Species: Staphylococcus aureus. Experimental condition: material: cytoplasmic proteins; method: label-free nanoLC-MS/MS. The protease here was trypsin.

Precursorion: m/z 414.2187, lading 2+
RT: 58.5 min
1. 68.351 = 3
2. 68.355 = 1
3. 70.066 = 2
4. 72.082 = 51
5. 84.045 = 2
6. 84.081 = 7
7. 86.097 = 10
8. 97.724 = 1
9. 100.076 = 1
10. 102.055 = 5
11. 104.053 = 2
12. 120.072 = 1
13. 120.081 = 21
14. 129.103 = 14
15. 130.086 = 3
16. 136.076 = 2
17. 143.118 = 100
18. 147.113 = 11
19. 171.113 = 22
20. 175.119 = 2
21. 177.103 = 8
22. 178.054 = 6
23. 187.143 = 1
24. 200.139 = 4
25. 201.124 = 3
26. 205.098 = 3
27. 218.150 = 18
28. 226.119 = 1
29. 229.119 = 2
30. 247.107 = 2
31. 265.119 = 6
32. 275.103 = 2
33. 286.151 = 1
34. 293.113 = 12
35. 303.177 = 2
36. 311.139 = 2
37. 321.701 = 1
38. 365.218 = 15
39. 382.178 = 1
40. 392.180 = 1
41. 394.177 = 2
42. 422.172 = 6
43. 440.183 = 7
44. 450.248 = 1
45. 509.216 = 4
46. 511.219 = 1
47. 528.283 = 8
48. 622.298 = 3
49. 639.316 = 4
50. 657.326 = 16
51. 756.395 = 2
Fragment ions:
y1 147.113
y2 218.150
y3 365.218
y4 528.283
y5 657.326
y6 756.395
b2 171.113
y1-H2O 129.103
y1-NH3 130.086
y2-H2O 200.139
y2-NH3 201.124
y5-H2O 639.316
a2 143.118
VE internal 229.119
EY-CO internal 265.119
EY-H2O internal 275.103
EY internal 293.113
YF internal 311.139
YFA internal 382.178
VEY internal 392.180
EYF-H2O internal 422.172
EYF internal 440.183
EYFA internal 511.219
imm(V) 72.082
imm(E-H2O) 84.045
imm(K-NH3) 84.081
imm(E) 102.055
imm(F) 120.081
imm(Y) 136.076
Peptide matches:
- AVEYFAK - 99%
PTMs: none
Formula: C40H58N8O11
Theoretical neutral mass: 826.4225 Da
Error: +0.4 ppm
Explained intensity: 86%
Protein match: Uracil phosphoribosyltransferase (upp, P67395)
Location: 111-117
Observed mass: 826.423 Da
Order not fixed by the main ion series: none